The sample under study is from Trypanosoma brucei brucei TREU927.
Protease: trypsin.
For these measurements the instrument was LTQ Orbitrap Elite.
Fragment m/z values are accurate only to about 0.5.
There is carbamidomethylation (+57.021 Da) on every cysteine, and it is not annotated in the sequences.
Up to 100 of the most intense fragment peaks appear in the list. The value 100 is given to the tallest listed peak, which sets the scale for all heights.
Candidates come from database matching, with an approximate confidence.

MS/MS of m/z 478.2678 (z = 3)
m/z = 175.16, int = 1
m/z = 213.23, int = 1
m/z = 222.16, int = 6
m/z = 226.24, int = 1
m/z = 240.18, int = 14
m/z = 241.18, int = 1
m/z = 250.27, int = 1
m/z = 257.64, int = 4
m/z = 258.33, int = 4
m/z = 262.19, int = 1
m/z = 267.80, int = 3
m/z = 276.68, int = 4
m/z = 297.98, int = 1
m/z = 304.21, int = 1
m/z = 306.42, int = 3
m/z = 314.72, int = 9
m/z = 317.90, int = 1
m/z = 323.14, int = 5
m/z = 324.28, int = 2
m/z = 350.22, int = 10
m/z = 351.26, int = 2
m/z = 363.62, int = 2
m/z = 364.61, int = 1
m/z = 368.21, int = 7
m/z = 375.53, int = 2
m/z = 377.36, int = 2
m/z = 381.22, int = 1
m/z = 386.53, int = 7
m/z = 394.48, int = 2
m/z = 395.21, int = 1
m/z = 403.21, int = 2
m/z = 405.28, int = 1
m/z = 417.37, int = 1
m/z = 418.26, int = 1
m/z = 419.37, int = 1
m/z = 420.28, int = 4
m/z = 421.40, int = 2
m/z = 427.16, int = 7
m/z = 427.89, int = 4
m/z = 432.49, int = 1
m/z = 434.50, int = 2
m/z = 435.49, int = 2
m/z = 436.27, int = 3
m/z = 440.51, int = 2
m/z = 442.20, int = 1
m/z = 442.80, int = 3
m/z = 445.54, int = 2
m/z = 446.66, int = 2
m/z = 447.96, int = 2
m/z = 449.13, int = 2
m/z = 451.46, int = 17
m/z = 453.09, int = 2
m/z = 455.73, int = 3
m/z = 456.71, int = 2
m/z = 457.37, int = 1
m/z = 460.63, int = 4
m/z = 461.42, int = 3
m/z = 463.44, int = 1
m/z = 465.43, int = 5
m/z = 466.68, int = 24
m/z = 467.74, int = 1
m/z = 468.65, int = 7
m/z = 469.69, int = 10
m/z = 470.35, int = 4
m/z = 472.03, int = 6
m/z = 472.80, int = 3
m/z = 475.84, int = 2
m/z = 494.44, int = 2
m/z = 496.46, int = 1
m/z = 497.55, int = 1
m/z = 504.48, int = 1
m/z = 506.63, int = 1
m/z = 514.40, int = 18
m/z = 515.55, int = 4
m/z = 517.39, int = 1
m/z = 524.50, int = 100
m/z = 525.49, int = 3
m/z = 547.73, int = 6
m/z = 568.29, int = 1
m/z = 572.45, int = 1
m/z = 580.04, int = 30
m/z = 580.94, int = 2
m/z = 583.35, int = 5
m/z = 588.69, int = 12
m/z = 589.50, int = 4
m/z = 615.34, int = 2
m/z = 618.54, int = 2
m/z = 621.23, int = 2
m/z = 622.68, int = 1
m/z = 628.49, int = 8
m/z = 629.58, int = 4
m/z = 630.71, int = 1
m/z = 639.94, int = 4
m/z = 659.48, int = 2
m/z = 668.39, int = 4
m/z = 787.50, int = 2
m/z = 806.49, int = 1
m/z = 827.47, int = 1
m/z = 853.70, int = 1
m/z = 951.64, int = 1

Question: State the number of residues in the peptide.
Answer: Length: 12 residues.

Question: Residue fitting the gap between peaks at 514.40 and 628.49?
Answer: The residue mass of asparagine (N) is 114.04, which matches the gap of 114.09.

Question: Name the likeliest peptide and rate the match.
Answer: EKQPPPKNPLER
Posterior probability: 99%

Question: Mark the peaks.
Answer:
240.18 b2-H2O
258.33 b2
314.72 y5^2+
350.22 y9^3+
451.46 b8-H2O^2+
465.43 b4-H2O
475.84 y8^2+
514.40 y4
515.55 y4 iso1
524.50 y9^2+
588.69 y10^2+
628.49 y5
629.58 y5 iso1

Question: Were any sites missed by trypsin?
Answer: 2, located after K2 and K7.

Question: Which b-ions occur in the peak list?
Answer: b2.